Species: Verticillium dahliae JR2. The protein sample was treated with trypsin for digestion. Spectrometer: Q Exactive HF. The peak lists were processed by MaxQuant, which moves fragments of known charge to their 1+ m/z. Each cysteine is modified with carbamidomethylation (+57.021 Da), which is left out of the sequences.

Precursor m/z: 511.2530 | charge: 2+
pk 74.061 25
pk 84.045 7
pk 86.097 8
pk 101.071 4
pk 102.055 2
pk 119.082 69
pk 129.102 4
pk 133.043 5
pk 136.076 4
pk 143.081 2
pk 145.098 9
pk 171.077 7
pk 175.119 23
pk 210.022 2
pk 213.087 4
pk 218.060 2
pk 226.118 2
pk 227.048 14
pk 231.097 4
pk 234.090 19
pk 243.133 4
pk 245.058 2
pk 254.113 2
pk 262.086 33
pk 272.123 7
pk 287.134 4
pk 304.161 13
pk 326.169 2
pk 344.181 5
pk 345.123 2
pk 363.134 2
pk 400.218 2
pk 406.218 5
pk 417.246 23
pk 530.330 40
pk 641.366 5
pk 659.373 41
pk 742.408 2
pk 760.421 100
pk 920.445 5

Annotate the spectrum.
760.421 y6, 659.373 y5, 530.330 y4, 262.086 b2, 74.061 a1, 417.246 y3, 175.119 y1, 234.090 a2, 304.161 y2, 86.097 imm. L/I, 84.045 imm. E-H2O, 133.043 imm. C(cam), 344.181 int. TEL, 920.445 y7, 641.366 y5-H2O, 231.097 int. TE, 213.087 int. TE-H2O, 287.134 y2-NH3, 243.133 int. EL, 400.218 y3-NH3, 363.134 b3, 102.055 imm. E, 326.169 int. TEL-H2O, 345.123 b3-H2O, 742.408 y6-H2O

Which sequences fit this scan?
TCTELLER
Match probability: 0.99
Close rivals: -

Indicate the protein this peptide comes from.
Small ribosomal subunit protein uS10 domain-containing protein (BJF96_g6860, A0A2J8FD94), residues 34 to 41.